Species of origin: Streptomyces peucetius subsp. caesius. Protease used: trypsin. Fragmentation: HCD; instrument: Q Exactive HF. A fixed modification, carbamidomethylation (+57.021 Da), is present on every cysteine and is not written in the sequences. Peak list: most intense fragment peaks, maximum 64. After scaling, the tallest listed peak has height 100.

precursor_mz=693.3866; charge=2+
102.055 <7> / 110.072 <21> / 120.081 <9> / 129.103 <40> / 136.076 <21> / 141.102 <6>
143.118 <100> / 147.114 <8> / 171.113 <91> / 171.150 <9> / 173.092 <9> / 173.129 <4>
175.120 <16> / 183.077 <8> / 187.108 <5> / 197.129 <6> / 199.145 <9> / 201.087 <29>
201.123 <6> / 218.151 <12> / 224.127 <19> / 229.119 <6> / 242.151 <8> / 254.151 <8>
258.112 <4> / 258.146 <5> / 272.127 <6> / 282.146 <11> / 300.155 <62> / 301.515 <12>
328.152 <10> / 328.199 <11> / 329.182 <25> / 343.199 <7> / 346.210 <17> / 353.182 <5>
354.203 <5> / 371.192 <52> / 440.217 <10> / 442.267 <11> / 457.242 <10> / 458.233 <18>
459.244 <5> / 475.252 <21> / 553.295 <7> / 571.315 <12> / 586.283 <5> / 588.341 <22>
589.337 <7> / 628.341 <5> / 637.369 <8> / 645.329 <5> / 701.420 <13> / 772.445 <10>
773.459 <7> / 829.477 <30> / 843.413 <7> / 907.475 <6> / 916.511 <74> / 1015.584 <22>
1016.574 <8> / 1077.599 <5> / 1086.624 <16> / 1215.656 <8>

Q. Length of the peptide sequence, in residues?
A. It has 14 residues.

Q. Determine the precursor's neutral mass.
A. The value is 1384.759 Da, the product of (m/z − 1.00728) and 2.

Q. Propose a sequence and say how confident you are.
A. AVEAVSGALLEQAK (99%)

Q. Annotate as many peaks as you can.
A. imm. E at 102.055 | y1-H2O at 129.103 | a2 at 143.118 | y1 at 147.114 | b2 at 171.113 | int. EA-CO at 173.092 | int. EA-H2O at 183.077 | int. VS at 187.108 | int. EA at 201.087 | y2-NH3 at 201.123 | y2 at 218.151 | int. VE at 229.119 | int. GAL at 242.151 | int. AVS at 258.146 | b3-H2O at 282.146 | b3 at 300.155 | y3-H2O at 328.199 | y3-NH3 at 329.182 | a4 at 343.199 | y3 at 346.210 | b4-H2O at 353.182 | b4 at 371.192 | y4-H2O at 457.242 | y4-NH3 at 458.233 | y4 at 475.252 | y5-NH3 at 571.315 | y5 at 588.341 | y6 at 701.420 | y7 at 772.445 | y8 at 829.477 | y9 at 916.511 | y10 at 1015.584 | y11 at 1086.624 | y12 at 1215.656

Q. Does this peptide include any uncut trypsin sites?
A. No.

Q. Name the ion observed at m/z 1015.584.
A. mz=1015.584; ion=y10; description=the last 10 residues (VSGALLEQAK), charge 1+

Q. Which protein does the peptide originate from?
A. Chaperonin GroEL (groL, A0ABY6I7C9), residues 122 to 135.

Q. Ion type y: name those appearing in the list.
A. y1, y2, y3, y4, y5, y6, y7, y8, y9, y10, y11 and y12.